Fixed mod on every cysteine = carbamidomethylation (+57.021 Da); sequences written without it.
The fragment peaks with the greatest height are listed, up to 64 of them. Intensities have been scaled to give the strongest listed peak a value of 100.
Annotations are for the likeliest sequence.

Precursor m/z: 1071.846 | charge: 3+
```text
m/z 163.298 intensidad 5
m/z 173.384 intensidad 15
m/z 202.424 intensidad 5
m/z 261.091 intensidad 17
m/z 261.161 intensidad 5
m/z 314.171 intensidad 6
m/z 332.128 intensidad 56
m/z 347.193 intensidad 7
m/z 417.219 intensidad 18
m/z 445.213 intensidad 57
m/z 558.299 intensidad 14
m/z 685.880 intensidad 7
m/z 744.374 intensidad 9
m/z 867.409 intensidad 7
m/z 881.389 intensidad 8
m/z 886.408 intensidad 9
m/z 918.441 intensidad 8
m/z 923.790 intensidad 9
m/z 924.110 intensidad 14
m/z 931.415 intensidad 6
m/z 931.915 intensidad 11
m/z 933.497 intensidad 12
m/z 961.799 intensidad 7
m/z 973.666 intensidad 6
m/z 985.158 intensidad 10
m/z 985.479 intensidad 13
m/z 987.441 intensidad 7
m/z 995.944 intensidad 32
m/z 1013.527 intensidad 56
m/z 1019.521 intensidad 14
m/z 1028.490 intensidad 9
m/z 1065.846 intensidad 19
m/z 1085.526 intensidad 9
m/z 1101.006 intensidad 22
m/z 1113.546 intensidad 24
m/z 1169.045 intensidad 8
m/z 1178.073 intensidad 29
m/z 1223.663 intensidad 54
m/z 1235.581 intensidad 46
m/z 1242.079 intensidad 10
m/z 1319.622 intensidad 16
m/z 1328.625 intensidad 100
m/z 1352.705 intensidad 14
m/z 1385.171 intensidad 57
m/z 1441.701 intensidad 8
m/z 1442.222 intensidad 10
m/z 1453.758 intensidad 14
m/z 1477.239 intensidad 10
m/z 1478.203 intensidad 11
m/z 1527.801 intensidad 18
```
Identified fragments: y(3) 347.19 | y(10) 1013.53 | y(12) 1223.66 | y(13) 1352.71 | y(14) 1453.76 | y(17)^2 933.50 | y(19)^2 1019.52 | y(21)^2 1113.55 | y(22)^2 1178.07 | y(23)^2 1235.58 | y(24)^2 1328.63 | y(25)^2 1385.17 | y(26)^2 1441.70 | y(27)^2 1477.24 | y(27)^3 985.16 | b(2) 261.09 | b(3) 332.13 | b(4) 445.21 | b(5) 558.30 | b(6) 744.37 | b(16)^2 931.42 | b(17)^2 995.94 | b(19)^2 1101.01 | b(22)^2 1242.08 | y(24)-H2O^2 1319.62 | b(17)-NH3^2 987.44 | a(4) 417.22 | precursor-H2O^3 1065.85 | int EAI 314.17 | b(16)^2 iso1 931.92
Possible sequences:
#1 MEAIIWDEGMGDKFHTEPIPANLEAAAEK | high
PTMs: none; Formula: C142H217N35O46S2; Calculated mass: 3212.5158 Da; Taxon: Ferrimicrobium acidiphilum

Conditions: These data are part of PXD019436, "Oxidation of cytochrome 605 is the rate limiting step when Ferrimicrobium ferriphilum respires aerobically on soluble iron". The origin of the sample is Ferrimicrobium acidiphilum DSM 19497. Experimental condition: strain: DSM 19497; material: cells. Digestion was done with trypsin. For these measurements the instrument was Orbitrap Fusion and fragmentation was done by HCD.